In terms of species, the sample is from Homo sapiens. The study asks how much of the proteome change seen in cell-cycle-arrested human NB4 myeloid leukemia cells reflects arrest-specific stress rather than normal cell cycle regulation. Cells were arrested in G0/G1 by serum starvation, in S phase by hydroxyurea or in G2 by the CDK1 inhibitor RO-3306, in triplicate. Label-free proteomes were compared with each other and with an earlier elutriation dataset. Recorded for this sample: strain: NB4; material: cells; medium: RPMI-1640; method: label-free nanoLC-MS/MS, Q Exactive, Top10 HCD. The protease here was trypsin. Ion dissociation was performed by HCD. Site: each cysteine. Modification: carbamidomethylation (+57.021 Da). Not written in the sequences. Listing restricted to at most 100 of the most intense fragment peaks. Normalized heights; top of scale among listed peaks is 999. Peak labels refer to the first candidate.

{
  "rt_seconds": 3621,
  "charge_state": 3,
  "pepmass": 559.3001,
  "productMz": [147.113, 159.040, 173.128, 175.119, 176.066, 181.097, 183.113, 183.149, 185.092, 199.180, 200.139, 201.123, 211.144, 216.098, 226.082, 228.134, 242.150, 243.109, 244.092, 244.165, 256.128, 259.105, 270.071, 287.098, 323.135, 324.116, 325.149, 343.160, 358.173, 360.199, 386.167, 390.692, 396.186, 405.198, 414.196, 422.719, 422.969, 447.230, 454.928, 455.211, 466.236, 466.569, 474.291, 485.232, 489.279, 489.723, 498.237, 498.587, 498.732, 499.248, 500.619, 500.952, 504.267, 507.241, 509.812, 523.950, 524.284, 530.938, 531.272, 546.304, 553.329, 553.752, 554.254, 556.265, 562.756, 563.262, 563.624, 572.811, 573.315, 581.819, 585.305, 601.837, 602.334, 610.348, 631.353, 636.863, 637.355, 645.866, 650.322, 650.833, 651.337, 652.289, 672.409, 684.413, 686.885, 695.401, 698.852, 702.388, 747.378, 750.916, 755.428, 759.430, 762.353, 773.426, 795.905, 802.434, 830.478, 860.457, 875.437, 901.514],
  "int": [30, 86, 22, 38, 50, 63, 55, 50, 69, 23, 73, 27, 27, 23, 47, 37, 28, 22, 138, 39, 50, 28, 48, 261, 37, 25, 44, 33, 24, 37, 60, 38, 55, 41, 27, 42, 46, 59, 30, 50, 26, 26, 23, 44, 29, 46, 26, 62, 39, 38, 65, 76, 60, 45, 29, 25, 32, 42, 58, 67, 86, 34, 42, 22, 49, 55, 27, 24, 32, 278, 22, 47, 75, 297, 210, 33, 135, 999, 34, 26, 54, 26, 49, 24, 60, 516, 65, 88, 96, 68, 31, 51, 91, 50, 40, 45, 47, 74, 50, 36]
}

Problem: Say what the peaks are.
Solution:
147.113,y1
159.040,b1
200.139,y3-NH3++
228.134,internal QV
259.105,a2
270.071,b2-NH3
287.098,b2
358.173,a3
386.167,b3
474.291,y7++
509.812,y8++
553.329,y9++
601.837,y10-NH3++
610.348,y10++
636.863,y11-H2O++
637.355,y11-NH3++
645.866,y11++
684.413,y5-NH3
686.885,y12-NH3++
695.401,y12++
750.916,y13-NH3++
759.430,y13++

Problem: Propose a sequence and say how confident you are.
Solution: [+43.0058]-DQVANSAFVERLRK (almost certain, 99%)